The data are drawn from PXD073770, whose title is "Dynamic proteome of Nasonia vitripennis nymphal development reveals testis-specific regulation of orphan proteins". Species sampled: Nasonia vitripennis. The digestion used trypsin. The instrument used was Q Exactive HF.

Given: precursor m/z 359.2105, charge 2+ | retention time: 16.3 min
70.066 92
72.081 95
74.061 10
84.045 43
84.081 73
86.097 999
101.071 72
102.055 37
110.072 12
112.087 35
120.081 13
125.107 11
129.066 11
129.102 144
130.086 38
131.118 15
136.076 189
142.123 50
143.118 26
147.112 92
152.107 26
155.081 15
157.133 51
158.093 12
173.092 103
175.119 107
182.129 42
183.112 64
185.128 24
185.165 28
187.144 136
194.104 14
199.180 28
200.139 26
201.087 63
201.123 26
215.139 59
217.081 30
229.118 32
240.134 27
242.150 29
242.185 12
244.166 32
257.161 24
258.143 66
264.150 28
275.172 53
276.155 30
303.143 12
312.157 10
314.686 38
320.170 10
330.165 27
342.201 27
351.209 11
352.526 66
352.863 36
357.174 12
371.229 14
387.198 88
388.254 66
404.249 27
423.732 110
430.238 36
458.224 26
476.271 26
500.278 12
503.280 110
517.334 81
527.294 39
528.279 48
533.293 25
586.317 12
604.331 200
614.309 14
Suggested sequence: LTDAVAK [probable] or IDTGIAK [outside chance]
Chemical formula: C31H56N8O11
Error: -0.6 ppm
Explained intensity: 50%
Fragment annotation for the first candidate: 86.10 = immonium L/I, 604.33 = y6, 129.10 = y1-18, 187.14 = a2, 503.28 = y5, 72.08 = immonium V, 147.11 = y1, 84.08 = immonium K-17, 388.25 = y4, 215.14 = b2, 130.09 = y1-17, 217.08 = internal-TD, 242.15 = internal-AVA, 330.17 = b3, 201.12 = y2-17, 200.14 = y2-18, 371.23 = y4-17, 586.32 = y6-18, 500.28 = b5, 357.17 = internal-DAVA, 74.06 = immonium T, 312.16 = b3-18